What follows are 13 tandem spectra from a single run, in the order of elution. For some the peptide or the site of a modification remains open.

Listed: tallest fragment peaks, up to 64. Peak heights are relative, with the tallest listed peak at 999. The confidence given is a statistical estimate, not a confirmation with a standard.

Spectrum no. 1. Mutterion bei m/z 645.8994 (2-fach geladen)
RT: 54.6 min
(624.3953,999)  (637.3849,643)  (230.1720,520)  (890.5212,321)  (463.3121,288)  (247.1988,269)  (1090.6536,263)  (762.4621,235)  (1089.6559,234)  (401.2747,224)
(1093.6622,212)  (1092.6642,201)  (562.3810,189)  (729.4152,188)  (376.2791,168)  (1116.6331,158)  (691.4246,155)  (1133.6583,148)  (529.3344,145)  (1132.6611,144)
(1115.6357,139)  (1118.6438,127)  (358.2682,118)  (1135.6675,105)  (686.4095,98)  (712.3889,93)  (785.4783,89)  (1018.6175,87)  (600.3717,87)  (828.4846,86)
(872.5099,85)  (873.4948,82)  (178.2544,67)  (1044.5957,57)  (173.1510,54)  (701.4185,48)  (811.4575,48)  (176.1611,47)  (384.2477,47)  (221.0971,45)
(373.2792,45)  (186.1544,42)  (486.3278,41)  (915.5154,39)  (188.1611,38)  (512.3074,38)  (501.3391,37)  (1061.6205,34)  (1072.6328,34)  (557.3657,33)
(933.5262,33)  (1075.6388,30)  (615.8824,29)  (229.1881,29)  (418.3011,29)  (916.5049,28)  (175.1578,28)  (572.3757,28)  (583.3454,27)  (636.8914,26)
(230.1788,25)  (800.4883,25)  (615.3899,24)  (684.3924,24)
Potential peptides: no peptide assigned

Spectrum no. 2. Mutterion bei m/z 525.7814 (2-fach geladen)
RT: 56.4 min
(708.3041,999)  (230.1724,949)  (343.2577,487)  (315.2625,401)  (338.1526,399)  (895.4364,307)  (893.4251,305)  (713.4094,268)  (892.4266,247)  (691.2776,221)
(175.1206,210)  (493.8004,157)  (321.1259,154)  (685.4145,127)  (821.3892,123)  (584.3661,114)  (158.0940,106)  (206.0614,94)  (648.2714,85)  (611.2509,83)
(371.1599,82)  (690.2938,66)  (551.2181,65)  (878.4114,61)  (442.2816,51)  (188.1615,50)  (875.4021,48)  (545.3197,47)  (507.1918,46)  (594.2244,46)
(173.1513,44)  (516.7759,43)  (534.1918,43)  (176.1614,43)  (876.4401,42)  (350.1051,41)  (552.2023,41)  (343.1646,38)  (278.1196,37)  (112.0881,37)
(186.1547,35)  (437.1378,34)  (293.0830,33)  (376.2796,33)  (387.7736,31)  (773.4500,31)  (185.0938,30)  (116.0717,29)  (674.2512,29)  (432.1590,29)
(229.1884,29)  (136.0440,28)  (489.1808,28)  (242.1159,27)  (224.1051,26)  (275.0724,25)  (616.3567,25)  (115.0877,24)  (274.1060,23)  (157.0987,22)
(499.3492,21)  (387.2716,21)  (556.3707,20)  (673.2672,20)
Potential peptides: unidentified

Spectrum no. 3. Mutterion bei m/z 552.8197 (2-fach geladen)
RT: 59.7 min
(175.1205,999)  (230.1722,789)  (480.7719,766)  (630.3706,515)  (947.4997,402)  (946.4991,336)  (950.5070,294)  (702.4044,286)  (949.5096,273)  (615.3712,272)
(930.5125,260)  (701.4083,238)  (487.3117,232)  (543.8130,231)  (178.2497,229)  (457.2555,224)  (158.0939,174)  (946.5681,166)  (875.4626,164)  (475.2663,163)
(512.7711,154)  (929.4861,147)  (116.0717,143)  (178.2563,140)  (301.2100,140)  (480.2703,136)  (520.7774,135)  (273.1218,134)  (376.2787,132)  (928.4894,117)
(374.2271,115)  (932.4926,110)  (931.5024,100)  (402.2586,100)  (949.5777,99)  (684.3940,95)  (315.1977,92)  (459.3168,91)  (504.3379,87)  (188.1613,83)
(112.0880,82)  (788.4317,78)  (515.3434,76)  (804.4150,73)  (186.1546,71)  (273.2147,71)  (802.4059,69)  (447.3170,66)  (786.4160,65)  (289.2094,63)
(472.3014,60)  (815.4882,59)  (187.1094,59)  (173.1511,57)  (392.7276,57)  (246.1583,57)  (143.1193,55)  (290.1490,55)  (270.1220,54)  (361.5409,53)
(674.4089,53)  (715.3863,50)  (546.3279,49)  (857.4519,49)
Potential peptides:
- (+229.16)-SGLQSIDR (95%)
Labelled peaks:
(175.1205,999)(y1)  (230.1722,789)(tag ion)  (480.7719,766)(n/a)  (630.3706,515)(n/a)  (947.4997,402)(n/a)  (946.4991,336)(n/a)  (950.5070,294)(n/a)  (702.4044,286)(b5)  (949.5096,273)(n/a)  (615.3712,272)(b4)
(930.5125,260)(b7)  (701.4083,238)(n/a)  (487.3117,232)(b3)  (543.8130,231)(precursor-H2O²⁺)  (178.2497,229)(n/a)  (457.2555,224)(n/a)  (158.0939,174)(y1-NH3)  (946.5681,166)(n/a)  (875.4626,164)(n/a)  (475.2663,163)(n/a)
(512.7711,154)(n/a)  (929.4861,147)(n/a)  (116.0717,143)(n/a)  (178.2563,140)(n/a)  (301.2100,140)(n/a)  (480.2703,136)(n/a)  (520.7774,135)(n/a)  (273.1218,134)(y2-NH3)  (376.2787,132)(n/a)  (928.4894,117)(n/a)
(374.2271,115)(b2)  (932.4926,110)(n/a)  (931.5024,100)(n/a)  (402.2586,100)(n/a)  (949.5777,99)(n/a)  (684.3940,95)(b5-H2O)  (315.1977,92)(n/a)  (459.3168,91)(a3)  (504.3379,87)(n/a)  (188.1613,83)(n/a)
(112.0880,82)(imm R-NH3)  (788.4317,78)(y7)  (515.3434,76)(n/a)  (804.4150,73)(n/a)  (186.1546,71)(n/a)  (273.2147,71)(n/a)  (802.4059,69)(n/a)  (447.3170,66)(n/a)  (786.4160,65)(n/a)  (289.2094,63)(a1)
(472.3014,60)(n/a)  (815.4882,59)(b6)  (187.1094,59)(n/a)  (173.1511,57)(n/a)  (392.7276,57)(n/a)  (246.1583,57)(n/a)  (143.1193,55)(n/a)  (290.1490,55)(y2)  (270.1220,54)(n/a)  (361.5409,53)(n/a)
(674.4089,53)(a5)  (715.3863,50)(n/a)  (546.3279,49)(n/a)  (857.4519,49)(n/a)

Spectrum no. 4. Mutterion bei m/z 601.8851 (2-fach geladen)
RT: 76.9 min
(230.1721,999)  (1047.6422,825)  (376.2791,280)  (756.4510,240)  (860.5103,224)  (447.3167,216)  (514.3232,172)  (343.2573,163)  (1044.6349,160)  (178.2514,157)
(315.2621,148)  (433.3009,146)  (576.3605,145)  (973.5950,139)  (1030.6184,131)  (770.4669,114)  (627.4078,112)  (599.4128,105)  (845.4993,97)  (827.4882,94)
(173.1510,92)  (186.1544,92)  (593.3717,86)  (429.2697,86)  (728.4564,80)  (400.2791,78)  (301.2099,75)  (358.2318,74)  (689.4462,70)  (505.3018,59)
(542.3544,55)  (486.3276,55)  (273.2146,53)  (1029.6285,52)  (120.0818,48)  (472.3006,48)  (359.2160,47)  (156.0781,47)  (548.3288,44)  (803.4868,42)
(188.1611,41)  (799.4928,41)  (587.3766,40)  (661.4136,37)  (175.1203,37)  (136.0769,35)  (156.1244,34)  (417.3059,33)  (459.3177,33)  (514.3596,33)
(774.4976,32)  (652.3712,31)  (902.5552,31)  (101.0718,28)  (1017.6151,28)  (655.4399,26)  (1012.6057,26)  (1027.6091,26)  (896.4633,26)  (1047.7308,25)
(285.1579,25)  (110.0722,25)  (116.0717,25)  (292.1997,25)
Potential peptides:
- (+229.16)-LGNLEAK(+229.16) (90%)
Labelled peaks:
(230.1721,999)(tag ion)  (1047.6422,825)(n/a)  (376.2791,280)(y1)  (756.4510,240)(b5)  (860.5103,224)(y6)  (447.3167,216)(y2)  (514.3232,172)(b3)  (343.2573,163)(b1)  (1044.6349,160)(n/a)  (178.2514,157)(n/a)
(315.2621,148)(a1)  (433.3009,146)(n/a)  (576.3605,145)(y3)  (973.5950,139)(n/a)  (1030.6184,131)(n/a)  (770.4669,114)(n/a)  (627.4078,112)(b4)  (599.4128,105)(a4)  (845.4993,97)(n/a)  (827.4882,94)(b6)
(173.1510,92)(n/a)  (186.1544,92)(n/a)  (593.3717,86)(precursor-NH3²⁺)  (429.2697,86)(n/a)  (728.4564,80)(a5)  (400.2791,78)(b2)  (301.2099,75)(n/a)  (358.2318,74)(n/a)  (689.4462,70)(y4)  (505.3018,59)(n/a)
(542.3544,55)(n/a)  (486.3276,55)(a3)  (273.2146,53)(n/a)  (1029.6285,52)(n/a)  (120.0818,48)(n/a)  (472.3006,48)(n/a)  (359.2160,47)(n/a)  (156.0781,47)(n/a)  (548.3288,44)(n/a)  (803.4868,42)(y5)
(188.1611,41)(n/a)  (799.4928,41)(a6)  (587.3766,40)(n/a)  (661.4136,37)(n/a)  (175.1203,37)(n/a)  (136.0769,35)(n/a)  (156.1244,34)(n/a)  (417.3059,33)(n/a)  (459.3177,33)(n/a)  (514.3596,33)(n/a)
(774.4976,32)(n/a)  (652.3712,31)(n/a)  (902.5552,31)(n/a)  (101.0718,28)(n/a)  (1017.6151,28)(n/a)  (655.4399,26)(n/a)  (1012.6057,26)(n/a)  (1027.6091,26)(n/a)  (896.4633,26)(n/a)  (1047.7308,25)(n/a)
(285.1579,25)(int GNL)  (110.0722,25)(n/a)  (116.0717,25)(n/a)  (292.1997,25)(n/a)

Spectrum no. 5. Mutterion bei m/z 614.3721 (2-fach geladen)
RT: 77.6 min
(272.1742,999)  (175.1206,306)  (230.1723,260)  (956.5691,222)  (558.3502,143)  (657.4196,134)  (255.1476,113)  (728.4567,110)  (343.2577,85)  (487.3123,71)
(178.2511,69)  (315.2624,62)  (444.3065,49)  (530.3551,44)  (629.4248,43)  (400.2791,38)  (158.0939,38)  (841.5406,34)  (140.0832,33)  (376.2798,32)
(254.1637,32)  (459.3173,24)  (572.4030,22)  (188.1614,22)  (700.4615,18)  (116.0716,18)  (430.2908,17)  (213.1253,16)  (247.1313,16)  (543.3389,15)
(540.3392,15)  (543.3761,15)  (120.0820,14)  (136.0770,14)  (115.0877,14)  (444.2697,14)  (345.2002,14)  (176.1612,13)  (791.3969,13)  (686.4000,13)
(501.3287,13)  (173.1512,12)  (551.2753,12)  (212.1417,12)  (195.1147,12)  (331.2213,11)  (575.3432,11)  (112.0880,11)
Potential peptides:
- (+229.16)-IGSAVAIDPR (99%)
Labelled peaks:
(272.1742,999)(y2)  (175.1206,306)(y1)  (230.1723,260)(tag ion)  (956.5691,222)(b8)  (558.3502,143)(b4)  (657.4196,134)(b5)  (255.1476,113)(y2-NH3)  (728.4567,110)(b6)  (343.2577,85)(b1)  (487.3123,71)(b3)
(178.2511,69)(n/a)  (315.2624,62)(a1)  (444.3065,49)(n/a)  (530.3551,44)(a4)  (629.4248,43)(a5)  (400.2791,38)(b2)  (158.0939,38)(y1-NH3)  (841.5406,34)(b7)  (140.0832,33)(n/a)  (376.2798,32)(n/a)
(254.1637,32)(y2-H2O)  (459.3173,24)(a3)  (572.4030,22)(n/a)  (188.1614,22)(n/a)  (700.4615,18)(a6)  (116.0716,18)(n/a)  (430.2908,17)(n/a)  (213.1253,16)(n/a)  (247.1313,16)(n/a)  (543.3389,15)(n/a)
(540.3392,15)(b4-H2O)  (543.3761,15)(n/a)  (120.0820,14)(n/a)  (136.0770,14)(n/a)  (115.0877,14)(n/a)  (444.2697,14)(n/a)  (345.2002,14)(n/a)  (176.1612,13)(n/a)  (791.3969,13)(n/a)  (686.4000,13)(n/a)
(501.3287,13)(n/a)  (173.1512,12)(n/a)  (551.2753,12)(n/a)  (212.1417,12)(n/a)  (195.1147,12)(n/a)  (331.2213,11)(n/a)  (575.3432,11)(n/a)  (112.0880,11)(imm R-NH3)

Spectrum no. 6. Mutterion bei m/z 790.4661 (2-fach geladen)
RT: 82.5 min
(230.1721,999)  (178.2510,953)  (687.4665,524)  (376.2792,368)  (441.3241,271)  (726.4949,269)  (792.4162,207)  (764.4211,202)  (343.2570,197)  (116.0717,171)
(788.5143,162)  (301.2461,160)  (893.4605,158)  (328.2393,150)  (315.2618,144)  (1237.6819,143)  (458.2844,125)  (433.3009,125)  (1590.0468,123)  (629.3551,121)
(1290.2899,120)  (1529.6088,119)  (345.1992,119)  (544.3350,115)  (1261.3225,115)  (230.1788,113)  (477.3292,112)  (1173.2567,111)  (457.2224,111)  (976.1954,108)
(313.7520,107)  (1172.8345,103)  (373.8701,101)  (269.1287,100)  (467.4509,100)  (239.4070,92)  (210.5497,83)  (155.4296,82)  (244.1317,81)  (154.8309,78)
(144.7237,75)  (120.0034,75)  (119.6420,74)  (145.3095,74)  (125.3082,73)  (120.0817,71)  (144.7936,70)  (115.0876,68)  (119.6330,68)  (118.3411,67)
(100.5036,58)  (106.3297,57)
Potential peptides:
- (+229.16)-IDNGYTPLTK(+229.16) (95%)
Labelled peaks:
(230.1721,999)(tag ion)  (178.2510,953)(n/a)  (687.4665,524)(y4)  (376.2792,368)(y1)  (441.3241,271)(n/a)  (726.4949,269)(n/a)  (792.4162,207)(b5)  (764.4211,202)(a5)  (343.2570,197)(b1)  (116.0717,171)(n/a)
(788.5143,162)(y5)  (301.2461,160)(n/a)  (893.4605,158)(b6)  (328.2393,150)(n/a)  (315.2618,144)(a1)  (1237.6819,143)(y9)  (458.2844,125)(b2)  (433.3009,125)(n/a)  (1590.0468,123)(n/a)  (629.3551,121)(b4)
(1290.2899,120)(n/a)  (1529.6088,119)(n/a)  (345.1992,119)(n/a)  (544.3350,115)(a3)  (1261.3225,115)(n/a)  (230.1788,113)(n/a)  (477.3292,112)(y2)  (1173.2567,111)(n/a)  (457.2224,111)(n/a)  (976.1954,108)(n/a)
(313.7520,107)(n/a)  (1172.8345,103)(n/a)  (373.8701,101)(n/a)  (269.1287,100)(n/a)  (467.4509,100)(n/a)  (239.4070,92)(n/a)  (210.5497,83)(n/a)  (155.4296,82)(n/a)  (244.1317,81)(n/a)  (154.8309,78)(n/a)
(144.7237,75)(n/a)  (120.0034,75)(n/a)  (119.6420,74)(n/a)  (145.3095,74)(n/a)  (125.3082,73)(n/a)  (120.0817,71)(n/a)  (144.7936,70)(n/a)  (115.0876,68)(n/a)  (119.6330,68)(n/a)  (118.3411,67)(n/a)
(100.5036,58)(n/a)  (106.3297,57)(n/a)

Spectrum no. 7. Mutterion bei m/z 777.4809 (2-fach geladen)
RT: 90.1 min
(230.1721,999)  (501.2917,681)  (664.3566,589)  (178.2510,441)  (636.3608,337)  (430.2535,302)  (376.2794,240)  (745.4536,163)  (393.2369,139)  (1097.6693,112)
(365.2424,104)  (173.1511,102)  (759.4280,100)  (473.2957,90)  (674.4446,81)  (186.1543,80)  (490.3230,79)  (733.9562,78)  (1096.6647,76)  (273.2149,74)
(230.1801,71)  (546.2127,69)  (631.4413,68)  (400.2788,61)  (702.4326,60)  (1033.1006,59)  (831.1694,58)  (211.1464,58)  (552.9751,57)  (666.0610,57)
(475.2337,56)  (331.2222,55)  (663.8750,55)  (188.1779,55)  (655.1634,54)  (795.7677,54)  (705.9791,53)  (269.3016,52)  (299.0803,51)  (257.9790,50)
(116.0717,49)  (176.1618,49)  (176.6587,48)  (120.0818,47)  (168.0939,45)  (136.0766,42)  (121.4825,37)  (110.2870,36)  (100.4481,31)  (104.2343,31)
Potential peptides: no peptide assigned

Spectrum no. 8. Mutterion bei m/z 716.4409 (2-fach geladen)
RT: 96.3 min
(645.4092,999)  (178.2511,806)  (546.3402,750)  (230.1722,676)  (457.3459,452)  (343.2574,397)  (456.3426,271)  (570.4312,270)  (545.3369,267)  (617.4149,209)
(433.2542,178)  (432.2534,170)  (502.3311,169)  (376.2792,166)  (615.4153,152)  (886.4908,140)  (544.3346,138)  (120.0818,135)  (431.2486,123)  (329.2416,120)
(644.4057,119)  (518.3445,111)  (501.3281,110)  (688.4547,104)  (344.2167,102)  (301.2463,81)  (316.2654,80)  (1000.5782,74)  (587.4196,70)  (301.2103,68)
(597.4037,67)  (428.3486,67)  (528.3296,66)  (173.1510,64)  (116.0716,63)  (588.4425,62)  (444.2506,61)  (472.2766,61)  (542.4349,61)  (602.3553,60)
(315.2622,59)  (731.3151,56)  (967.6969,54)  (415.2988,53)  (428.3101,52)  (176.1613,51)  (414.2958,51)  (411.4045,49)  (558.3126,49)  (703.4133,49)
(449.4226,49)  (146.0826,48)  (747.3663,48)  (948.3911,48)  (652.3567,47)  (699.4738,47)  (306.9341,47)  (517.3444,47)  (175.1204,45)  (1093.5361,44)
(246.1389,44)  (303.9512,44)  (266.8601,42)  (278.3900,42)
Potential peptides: no confident match

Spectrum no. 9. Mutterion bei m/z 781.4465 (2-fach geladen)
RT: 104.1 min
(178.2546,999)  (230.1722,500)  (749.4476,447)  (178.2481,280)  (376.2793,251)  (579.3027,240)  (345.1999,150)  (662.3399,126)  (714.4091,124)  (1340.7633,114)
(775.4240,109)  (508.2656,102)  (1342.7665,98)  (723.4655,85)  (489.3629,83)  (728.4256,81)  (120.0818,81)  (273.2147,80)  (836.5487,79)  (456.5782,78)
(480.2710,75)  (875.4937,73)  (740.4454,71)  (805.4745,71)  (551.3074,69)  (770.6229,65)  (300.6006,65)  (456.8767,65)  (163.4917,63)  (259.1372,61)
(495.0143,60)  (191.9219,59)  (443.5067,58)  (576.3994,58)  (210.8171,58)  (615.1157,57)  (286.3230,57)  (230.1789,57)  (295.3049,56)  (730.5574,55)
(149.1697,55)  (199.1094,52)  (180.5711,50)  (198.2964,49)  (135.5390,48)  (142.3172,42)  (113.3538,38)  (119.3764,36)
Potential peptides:
- (+229.16)-DYAM(+15.99)LFSIK(+229.16) (99%)
Labelled peaks:
(178.2546,999)(n/a)  (230.1722,500)(tag ion)  (749.4476,447)(precursor-CH4SO²⁺)  (178.2481,280)(n/a)  (376.2793,251)(y1)  (579.3027,240)(b3)  (345.1999,150)(b1)  (662.3399,126)(b4-CH4SO)  (714.4091,124)(n/a)  (1340.7633,114)(n/a)
(775.4240,109)(b5-CH4SO)  (508.2656,102)(b2)  (1342.7665,98)(n/a)  (723.4655,85)(y4)  (489.3629,83)(y2)  (728.4256,81)(n/a)  (120.0818,81)(imm F)  (273.2147,80)(n/a)  (836.5487,79)(y5)  (456.5782,78)(n/a)
(480.2710,75)(a2)  (875.4937,73)(n/a)  (740.4454,71)(n/a)  (805.4745,71)(n/a)  (551.3074,69)(a3)  (770.6229,65)(n/a)  (300.6006,65)(n/a)  (456.8767,65)(n/a)  (163.4917,63)(n/a)  (259.1372,61)(n/a)
(495.0143,60)(n/a)  (191.9219,59)(n/a)  (443.5067,58)(n/a)  (576.3994,58)(y3)  (210.8171,58)(n/a)  (615.1157,57)(n/a)  (286.3230,57)(n/a)  (230.1789,57)(n/a)  (295.3049,56)(n/a)  (730.5574,55)(n/a)
(149.1697,55)(n/a)  (199.1094,52)(n/a)  (180.5711,50)(n/a)  (198.2964,49)(n/a)  (135.5390,48)(n/a)  (142.3172,42)(n/a)  (113.3538,38)(n/a)  (119.3764,36)(n/a)

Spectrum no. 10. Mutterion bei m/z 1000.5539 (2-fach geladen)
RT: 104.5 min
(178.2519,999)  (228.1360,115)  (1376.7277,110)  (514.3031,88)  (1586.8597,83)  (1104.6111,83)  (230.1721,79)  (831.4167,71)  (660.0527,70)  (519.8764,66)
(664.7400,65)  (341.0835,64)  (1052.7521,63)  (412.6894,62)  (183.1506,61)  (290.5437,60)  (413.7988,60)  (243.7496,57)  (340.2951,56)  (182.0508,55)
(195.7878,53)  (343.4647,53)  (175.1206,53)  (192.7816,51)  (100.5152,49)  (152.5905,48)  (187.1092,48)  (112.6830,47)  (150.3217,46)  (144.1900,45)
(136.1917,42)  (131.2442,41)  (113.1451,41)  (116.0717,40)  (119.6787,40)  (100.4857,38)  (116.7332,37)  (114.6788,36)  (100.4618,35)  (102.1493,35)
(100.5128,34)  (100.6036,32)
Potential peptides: unassigned

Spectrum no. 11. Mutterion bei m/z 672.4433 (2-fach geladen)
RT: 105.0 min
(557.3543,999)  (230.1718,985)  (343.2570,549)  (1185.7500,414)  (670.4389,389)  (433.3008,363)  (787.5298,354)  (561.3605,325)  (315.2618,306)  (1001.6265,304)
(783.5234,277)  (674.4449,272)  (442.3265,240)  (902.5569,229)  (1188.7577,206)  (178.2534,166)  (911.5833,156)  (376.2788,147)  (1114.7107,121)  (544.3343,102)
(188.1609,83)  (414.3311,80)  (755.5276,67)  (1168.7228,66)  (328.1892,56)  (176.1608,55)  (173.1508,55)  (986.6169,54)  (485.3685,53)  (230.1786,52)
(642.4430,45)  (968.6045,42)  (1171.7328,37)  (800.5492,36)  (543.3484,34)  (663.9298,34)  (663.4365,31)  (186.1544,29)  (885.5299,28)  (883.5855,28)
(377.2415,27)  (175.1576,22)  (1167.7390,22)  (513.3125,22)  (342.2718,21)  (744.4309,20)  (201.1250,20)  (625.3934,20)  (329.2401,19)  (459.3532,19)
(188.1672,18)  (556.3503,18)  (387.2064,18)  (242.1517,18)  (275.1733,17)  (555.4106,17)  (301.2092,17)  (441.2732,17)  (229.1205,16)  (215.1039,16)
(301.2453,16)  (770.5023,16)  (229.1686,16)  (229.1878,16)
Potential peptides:
- (+229.16)-IVILNEGK(+229.16) (30%)
Labelled peaks:
(557.3543,999)(n/a)  (230.1718,985)(tag ion)  (343.2570,549)(b1)  (1185.7500,414)(n/a)  (670.4389,389)(n/a)  (433.3008,363)(y2)  (787.5298,354)(n/a)  (561.3605,325)(n/a)  (315.2618,306)(a1)  (1001.6265,304)(y7)
(783.5234,277)(n/a)  (674.4449,272)(n/a)  (442.3265,240)(b2)  (902.5569,229)(y6)  (1188.7577,206)(n/a)  (178.2534,166)(n/a)  (911.5833,156)(b6)  (376.2788,147)(y1)  (1114.7107,121)(n/a)  (544.3343,102)(y3-H2O)
(188.1609,83)(n/a)  (414.3311,80)(a2)  (755.5276,67)(n/a)  (1168.7228,66)(n/a)  (328.1892,56)(n/a)  (176.1608,55)(n/a)  (173.1508,55)(n/a)  (986.6169,54)(n/a)  (485.3685,53)(n/a)  (230.1786,52)(n/a)
(642.4430,45)(n/a)  (968.6045,42)(b7)  (1171.7328,37)(n/a)  (800.5492,36)(n/a)  (543.3484,34)(n/a)  (663.9298,34)(precursor-NH3²⁺)  (663.4365,31)(precursor-H2O²⁺)  (186.1544,29)(n/a)  (885.5299,28)(y6-NH3)  (883.5855,28)(a6)
(377.2415,27)(n/a)  (175.1576,22)(n/a)  (1167.7390,22)(n/a)  (513.3125,22)(n/a)  (342.2718,21)(n/a)  (744.4309,20)(n/a)  (201.1250,20)(n/a)  (625.3934,20)(n/a)  (329.2401,19)(n/a)  (459.3532,19)(n/a)
(188.1672,18)(n/a)  (556.3503,18)(n/a)  (387.2064,18)(n/a)  (242.1517,18)(n/a)  (275.1733,17)(n/a)  (555.4106,17)(b3)  (301.2092,17)(n/a)  (441.2732,17)(n/a)  (229.1205,16)(n/a)  (215.1039,16)(n/a)
(301.2453,16)(n/a)  (770.5023,16)(n/a)  (229.1686,16)(n/a)  (229.1878,16)(n/a)

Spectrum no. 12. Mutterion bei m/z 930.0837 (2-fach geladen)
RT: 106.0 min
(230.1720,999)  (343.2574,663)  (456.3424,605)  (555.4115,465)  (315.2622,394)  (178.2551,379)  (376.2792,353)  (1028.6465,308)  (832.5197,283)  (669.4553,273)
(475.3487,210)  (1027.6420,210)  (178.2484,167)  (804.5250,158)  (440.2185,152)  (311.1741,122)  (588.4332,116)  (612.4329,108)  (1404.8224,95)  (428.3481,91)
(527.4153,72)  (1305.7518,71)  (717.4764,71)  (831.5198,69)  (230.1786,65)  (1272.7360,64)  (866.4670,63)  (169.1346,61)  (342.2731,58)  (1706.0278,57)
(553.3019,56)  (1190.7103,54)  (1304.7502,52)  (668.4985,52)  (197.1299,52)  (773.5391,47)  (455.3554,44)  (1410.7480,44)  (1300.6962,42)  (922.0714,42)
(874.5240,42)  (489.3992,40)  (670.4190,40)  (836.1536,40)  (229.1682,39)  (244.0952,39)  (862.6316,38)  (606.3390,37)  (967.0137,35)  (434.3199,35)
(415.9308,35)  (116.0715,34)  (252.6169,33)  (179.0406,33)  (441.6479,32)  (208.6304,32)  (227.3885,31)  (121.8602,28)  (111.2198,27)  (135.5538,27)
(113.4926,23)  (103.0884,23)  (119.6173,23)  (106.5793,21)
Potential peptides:
- (+229.16)-IIVGGYPVNEIVK(+229.16) (99%)
Labelled peaks:
(230.1720,999)(tag ion)  (343.2574,663)(b1)  (456.3424,605)(b2)  (555.4115,465)(b3)  (315.2622,394)(a1)  (178.2551,379)(n/a)  (376.2792,353)(y1)  (1028.6465,308)(b8)  (832.5197,283)(b6)  (669.4553,273)(b5)
(475.3487,210)(y2)  (1027.6420,210)(y7)  (178.2484,167)(n/a)  (804.5250,158)(a6)  (440.2185,152)(int PVNE)  (311.1741,122)(int PVN)  (588.4332,116)(y3)  (612.4329,108)(b4)  (1404.8224,95)(n/a)  (428.3481,91)(a2)
(527.4153,72)(a3)  (1305.7518,71)(y10 isotope)  (717.4764,71)(y4)  (831.5198,69)(y5)  (230.1786,65)(n/a)  (1272.7360,64)(n/a)  (866.4670,63)(n/a)  (169.1346,61)(int PV-CO)  (342.2731,58)(n/a)  (1706.0278,57)(n/a)
(553.3019,56)(int PVNEI)  (1190.7103,54)(y8)  (1304.7502,52)(y10)  (668.4985,52)(n/a)  (197.1299,52)(int PV)  (773.5391,47)(n/a)  (455.3554,44)(n/a)  (1410.7480,44)(n/a)  (1300.6962,42)(n/a)  (922.0714,42)(n/a)
(874.5240,42)(n/a)  (489.3992,40)(n/a)  (670.4190,40)(n/a)  (836.1536,40)(n/a)  (229.1682,39)(n/a)  (244.0952,39)(int NE)  (862.6316,38)(n/a)  (606.3390,37)(n/a)  (967.0137,35)(n/a)  (434.3199,35)(n/a)
(415.9308,35)(n/a)  (116.0715,34)(n/a)  (252.6169,33)(n/a)  (179.0406,33)(n/a)  (441.6479,32)(n/a)  (208.6304,32)(n/a)  (227.3885,31)(n/a)  (121.8602,28)(n/a)  (111.2198,27)(n/a)  (135.5538,27)(n/a)
(113.4926,23)(n/a)  (103.0884,23)(n/a)  (119.6173,23)(n/a)  (106.5793,21)(n/a)

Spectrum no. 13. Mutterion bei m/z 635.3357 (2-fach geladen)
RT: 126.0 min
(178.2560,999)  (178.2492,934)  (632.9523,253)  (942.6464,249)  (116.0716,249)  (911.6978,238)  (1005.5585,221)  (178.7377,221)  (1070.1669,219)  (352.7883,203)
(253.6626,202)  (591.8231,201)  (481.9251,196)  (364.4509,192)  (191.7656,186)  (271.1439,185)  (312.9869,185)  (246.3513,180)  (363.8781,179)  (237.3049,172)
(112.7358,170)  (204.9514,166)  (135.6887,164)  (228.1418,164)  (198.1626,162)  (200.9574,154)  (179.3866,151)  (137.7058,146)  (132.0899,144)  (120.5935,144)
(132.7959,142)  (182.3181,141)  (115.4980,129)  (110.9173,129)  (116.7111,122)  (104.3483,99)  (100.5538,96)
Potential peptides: none found

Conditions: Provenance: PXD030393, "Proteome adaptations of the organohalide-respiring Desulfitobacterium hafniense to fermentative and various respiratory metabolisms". The sample material stems from Desulfitobacterium hafniense DCB-2. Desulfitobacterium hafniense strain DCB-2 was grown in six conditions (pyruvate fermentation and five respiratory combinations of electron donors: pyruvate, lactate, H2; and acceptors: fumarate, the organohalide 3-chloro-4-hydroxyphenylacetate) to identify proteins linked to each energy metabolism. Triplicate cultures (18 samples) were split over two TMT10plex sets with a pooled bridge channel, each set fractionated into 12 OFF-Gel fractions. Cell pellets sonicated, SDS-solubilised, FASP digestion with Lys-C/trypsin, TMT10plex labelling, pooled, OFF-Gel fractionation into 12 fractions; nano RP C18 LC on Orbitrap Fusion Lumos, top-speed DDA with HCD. Digestion protease: trypsin. Fragmentation: HCD; instrument: Orbitrap Fusion Lumos.